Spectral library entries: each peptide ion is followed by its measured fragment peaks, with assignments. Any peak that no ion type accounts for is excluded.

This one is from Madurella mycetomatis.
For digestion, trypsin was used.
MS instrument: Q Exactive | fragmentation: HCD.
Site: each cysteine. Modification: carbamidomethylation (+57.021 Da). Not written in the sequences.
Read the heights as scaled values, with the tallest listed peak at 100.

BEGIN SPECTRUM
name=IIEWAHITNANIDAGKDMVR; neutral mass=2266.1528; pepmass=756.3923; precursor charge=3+
Peak m/z | RA % | Annotation
:--- | :--- | :---
158.093 | 8 | y_1-NH3
159.092 | 35 | immonium W
175.119 | 43 | y_1
186.124 | 12 | int GK
187.071 | 9 | int DA
199.180 | 85 | a_2
201.124 | 14 | int ID-CO
209.103 | 30 | int AH
215.139 | 18 | int IT
216.097 | 7 | int TN
223.155 | 22 | int HI-CO
227.175 | 35 | b_2
228.133 | 11 | int NI
229.118 | 8 | int ID
251.150 | 22 | int HI
316.130 | 8 | int EW
322.188 | 12 | int AHI
353.189 | 12 | y_6++
356.219 | 13 | b_3
405.227 | 49 | y_3
520.257 | 48 | y_4
524.227 | 18 | int EWAH
705.368 | 48 | y_6
750.392 | 40 | b_6
776.406 | 88 | y_7
819.401 | 14 | y_15-NH3++
874.405 | 16 | y_8-NH3
891.436 | 100 | y_8
1004.517 | 27 | y_9
1078.567 | 13 | b_9
1404.686 | 33 | y_13
1517.774 | 21 | y_14
END SPECTRUM
Match confidence: high